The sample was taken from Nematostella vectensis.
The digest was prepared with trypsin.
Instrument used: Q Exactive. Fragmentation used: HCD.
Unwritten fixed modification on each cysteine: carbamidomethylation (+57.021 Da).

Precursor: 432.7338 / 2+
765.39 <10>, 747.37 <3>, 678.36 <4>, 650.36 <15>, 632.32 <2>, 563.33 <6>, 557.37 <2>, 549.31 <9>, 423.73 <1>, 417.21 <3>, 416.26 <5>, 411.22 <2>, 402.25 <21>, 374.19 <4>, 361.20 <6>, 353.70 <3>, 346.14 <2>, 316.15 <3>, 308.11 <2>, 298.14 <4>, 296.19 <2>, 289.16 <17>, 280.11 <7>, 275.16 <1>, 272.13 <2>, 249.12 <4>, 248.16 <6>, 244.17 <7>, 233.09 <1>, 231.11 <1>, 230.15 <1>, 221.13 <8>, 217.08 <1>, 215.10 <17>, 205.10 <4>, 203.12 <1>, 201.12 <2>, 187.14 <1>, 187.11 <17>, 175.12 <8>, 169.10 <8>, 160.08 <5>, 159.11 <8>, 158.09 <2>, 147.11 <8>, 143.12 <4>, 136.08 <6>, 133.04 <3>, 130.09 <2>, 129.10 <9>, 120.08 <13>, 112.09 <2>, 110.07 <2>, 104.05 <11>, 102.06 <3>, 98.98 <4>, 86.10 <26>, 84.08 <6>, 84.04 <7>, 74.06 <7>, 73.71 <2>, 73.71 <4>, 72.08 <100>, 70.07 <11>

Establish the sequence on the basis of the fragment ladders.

In neutral form, the 2+ precursor at m/z 432.7338 has a mass of 863.453 Da.

y fragments, read from the C-terminus, starting with one water and one proton (19.018):
y1 175.12: +156.10 = R
y ion 416.26: +241.14 = a gap consistent with L/I + Q
y ion 563.33: +147.07 = F
y ion 678.36: +115.03 = D
y ion 765.39: +87.03 = S
Last y ion to MH+: 99.07 = V

Putting the steps together: VSDF<gap 241.14>R. This is not a full sequence.

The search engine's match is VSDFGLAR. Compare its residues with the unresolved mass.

241.14 Da is GLA, whose residues add up to 241.143.
Total: 863.450 Da calculated, 863.453 Da from the precursor.

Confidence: 0.99
Fragment matches:
ion	m/z
y1 +R	175.12
y4 +GLA	416.26
y5 +F	563.33
y6 +D	678.36
y7 +S	765.39
b2 +VS	187.11
y1-NH3	158.09
y7-H2O	747.37
y7-H2O(2+)	374.19
b2-H2O	169.10
a2	159.11
parent-H2O(2+)	423.73
V immonium	72.08
L/I immonium	86.10
R-NH3 immonium	112.09
F immonium	120.08